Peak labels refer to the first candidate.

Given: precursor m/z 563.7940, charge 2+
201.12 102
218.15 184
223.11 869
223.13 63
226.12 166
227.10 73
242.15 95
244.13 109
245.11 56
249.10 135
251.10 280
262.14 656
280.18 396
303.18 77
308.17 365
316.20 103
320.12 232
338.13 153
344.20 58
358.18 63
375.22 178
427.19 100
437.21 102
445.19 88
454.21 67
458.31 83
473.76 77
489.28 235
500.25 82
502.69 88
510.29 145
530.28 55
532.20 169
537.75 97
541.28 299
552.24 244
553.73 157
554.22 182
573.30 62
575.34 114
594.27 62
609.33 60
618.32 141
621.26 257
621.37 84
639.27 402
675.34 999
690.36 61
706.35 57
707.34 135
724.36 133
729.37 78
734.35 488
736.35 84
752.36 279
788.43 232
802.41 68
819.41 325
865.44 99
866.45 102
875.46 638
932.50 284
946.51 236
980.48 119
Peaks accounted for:
- y2, 262.14
- y3, 375.22
- y5, 575.34
- y6, 690.36
- y7, 819.41
- y8, 932.50
- b2, 308.17
- b3, 437.21
- b4, 552.24
- b5, 639.27
- b6, 752.36
- b7, 865.44
- b8, 980.48
- y2-H2O, 244.13
- y2-NH3, 245.11
- b5-H2O, 621.26
- b6-H2O, 734.35
- a2, 280.18
- a6, 724.36
- int LEDS, 445.19
- b7 isotope, 866.45
Leading candidate: H[Carbamidomethyl]LEDSLIDK, 55% or [Carbamidomethyl]-HLEDSLIDK, 30%
Too few site-determining ions to place the modification firmly.
Protein match: Apolipophorin isoform X1 (LOC113521068, A0A6J1X726)
Protein positions: 477-485
Organism: Galleria mellonella
Observed mass: 1125.573 Da

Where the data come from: Species: Galleria mellonella. Conditions of this sample: material: saliva; time: larva; medium: beeswax. Protein digestion was performed with trypsin. MS used: Q Exactive HF.